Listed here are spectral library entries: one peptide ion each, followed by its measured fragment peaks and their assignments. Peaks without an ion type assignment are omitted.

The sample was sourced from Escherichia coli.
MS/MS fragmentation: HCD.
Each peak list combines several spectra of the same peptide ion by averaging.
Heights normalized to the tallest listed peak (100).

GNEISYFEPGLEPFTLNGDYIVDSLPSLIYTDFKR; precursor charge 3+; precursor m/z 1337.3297
2674.38;7[y23] 2216.15;9[y19] 2102.09;8[y18] 1930.05;13[y16] 1766.97;9[y15]
1673.85;8[y29++] 1653.88;24[y14] 1591.81;14[y28-NH3++] 1554.82;24[y13] 1535.79;71[y27++]
1526.79;9[y27-H2O++] 1439.80;37[y12] 1393.71;7[y24-NH3++] 1352.76;9[y11] 1329.19;7[y23-NH3++]
1239.68;100[y10] 1207.58;6[b11] 942.51;16[y7] 940.41;11[b8] 922.40;7[b8-H2O]
829.43;30[y6] 811.37;6[b7] 666.36;9[y5] 664.30;6[b6] 647.28;5[b6-NH3]
641.33;5[int(PGLEPF)] 620.35;14[y10++] 501.23;7[b5] 450.28;18[y3] 414.20;9[b4]
346.18;5[int(PFT)] 301.12;44[b3] 284.09;11[b3-NH3] 277.12;6[int(FE)]
Match confidence: high

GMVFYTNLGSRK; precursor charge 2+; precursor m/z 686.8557
1085.58;53[y9] 938.51;73[y8] 775.45;67[y7] 678.34;22[precursor-NH3++] 674.40;26[y6]
543.29;30[y9++] 447.27;23[y4] 288.14;69[b3] 189.07;100[b2] 161.08;26[a2]
147.11;20[y1] 136.08;21[immonium Y] 129.10;74[y1-H2O] 120.08;45[immonium F]
Match confidence: high